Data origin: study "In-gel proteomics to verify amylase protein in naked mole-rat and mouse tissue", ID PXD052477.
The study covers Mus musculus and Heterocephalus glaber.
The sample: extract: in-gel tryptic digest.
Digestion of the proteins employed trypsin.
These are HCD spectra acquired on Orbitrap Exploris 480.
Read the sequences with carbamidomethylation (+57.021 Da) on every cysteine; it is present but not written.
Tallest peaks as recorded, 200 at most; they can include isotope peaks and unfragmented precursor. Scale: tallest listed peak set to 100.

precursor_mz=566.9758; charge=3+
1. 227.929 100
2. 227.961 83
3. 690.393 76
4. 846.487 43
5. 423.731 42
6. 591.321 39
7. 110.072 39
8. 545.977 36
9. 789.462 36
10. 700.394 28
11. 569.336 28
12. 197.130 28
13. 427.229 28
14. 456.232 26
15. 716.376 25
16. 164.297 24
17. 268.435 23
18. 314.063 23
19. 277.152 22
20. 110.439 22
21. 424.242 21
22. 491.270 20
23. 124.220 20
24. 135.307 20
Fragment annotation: [(690.393, "y6"), (846.487, "y8"), (591.321, "y5"), (110.072, "immonium H"), (789.462, "y7"), (569.336, "b5"), (427.229, "b7++"), (716.376, "b6")]
Putative peptide: IRIDAM[+15.9949]HGVVGPYVR
Assignment confidence: probable, 90%
PTMs: oxidation on M6; Chemical formula: C75H123N23O20S; Monoisotopic mass: 1697.9035 Da; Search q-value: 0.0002; Observed mass: 1697.906 Da; Residues the ladder does not order: I1-A5, G11-R15